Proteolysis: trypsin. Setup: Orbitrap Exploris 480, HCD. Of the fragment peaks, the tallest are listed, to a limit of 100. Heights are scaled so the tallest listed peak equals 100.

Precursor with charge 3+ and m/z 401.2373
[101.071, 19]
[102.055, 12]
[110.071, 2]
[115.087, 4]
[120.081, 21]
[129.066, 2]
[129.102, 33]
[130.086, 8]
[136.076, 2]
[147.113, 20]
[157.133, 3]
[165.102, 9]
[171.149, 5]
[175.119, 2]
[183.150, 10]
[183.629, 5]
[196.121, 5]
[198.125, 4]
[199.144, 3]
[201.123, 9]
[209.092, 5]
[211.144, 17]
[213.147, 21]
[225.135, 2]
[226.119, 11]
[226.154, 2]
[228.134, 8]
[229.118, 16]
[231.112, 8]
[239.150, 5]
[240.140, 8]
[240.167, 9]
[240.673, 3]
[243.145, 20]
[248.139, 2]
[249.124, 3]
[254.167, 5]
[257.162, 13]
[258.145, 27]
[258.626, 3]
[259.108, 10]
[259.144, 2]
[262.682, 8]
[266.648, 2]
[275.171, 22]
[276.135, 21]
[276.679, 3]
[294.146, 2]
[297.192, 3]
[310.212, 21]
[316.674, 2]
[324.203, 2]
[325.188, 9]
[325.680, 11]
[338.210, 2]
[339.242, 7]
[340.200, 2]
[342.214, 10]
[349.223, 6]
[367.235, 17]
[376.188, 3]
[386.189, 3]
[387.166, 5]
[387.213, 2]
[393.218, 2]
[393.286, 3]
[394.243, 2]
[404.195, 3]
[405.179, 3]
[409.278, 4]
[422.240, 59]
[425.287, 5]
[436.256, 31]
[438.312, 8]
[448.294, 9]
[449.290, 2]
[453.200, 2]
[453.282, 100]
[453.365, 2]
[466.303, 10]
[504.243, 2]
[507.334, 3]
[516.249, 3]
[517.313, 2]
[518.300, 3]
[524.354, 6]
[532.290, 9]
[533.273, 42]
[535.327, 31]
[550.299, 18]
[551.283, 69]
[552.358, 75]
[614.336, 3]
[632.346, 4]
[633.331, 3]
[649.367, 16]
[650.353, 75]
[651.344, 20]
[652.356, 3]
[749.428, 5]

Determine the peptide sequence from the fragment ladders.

A neutral mass of 1200.690 Da follows from the precursor at m/z 401.2373 with charge 3+.

Reading the y ions from the C-terminus, with water plus a proton (19.018) as the start:
y1 147.113: +128.095 = K
y2 275.171: +128.058 = Q
y3 422.240: +147.069 = F
y4 551.283: +129.043 = E
y5 650.353: +99.070 = V
y6 749.428: +99.075 = V
Interval from the last y ion to the full peptide (MH+): 452.27 = a gap of unknown composition

b ladder, starting at 1.007 for a proton, read from the N-terminus:
b2 243.145: +242.138 = a mass that would fit E + L/I, or K + N
b3 340.200: +97.055 = P
b4 453.282: +113.082 = L/I

Reading, N- to C-terminus: (242.138 Da)PLVVEFQK (unresolved stretches are given as masses). Each L may be isoleucine.

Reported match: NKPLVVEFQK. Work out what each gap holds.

242.138 = NK (calculated 242.138)
Whole peptide: calculated 1200.687 Da, measured 1200.690.

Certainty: 99%
Annotated peaks: y1 +K at 147.113 | y2 +Q at 275.171 | y3 +F at 422.240 | y4 +E at 551.283 | y5 +V at 650.353 | y5²⁺ at 325.680 | y6 +V at 749.428 | b2 +NK at 243.145 | b3 +P at 340.200 | b4 +L at 453.282 | b5²⁺ +V at 276.679 | y1-H2O at 129.102 | y1-NH3 at 130.086 | y2-H2O at 257.162 | y2-NH3 at 258.145 | y4-H2O at 533.273 | y5-H2O at 632.346 | y5-NH3 at 633.331 | y5-H2O²⁺ at 316.674 | b2-H2O at 225.135 | b2-NH3 at 226.119 | b4-NH3 at 436.256 | b5-NH3 at 535.327 | a4 at 425.287 | int. VV-CO at 171.149 | int. PL-CO at 183.150 | int. VV at 199.144 | int. VE-CO at 201.123 | int. PL at 211.144 | int. KP at 226.154 | int. VE at 229.118 | int. FQ-CO at 248.139 | int. FQ at 276.135 | int. PLV at 310.212 | int. KPL at 339.242 | int. VEF at 376.188 | int. EFQ-H2O at 387.166 | int. EFQ at 405.179 | int. PLVV at 409.278 | int. KPLV at 438.312 | int. VEFQ at 504.243 | imm. Q at 101.071 | imm. E at 102.055 | imm. F at 120.081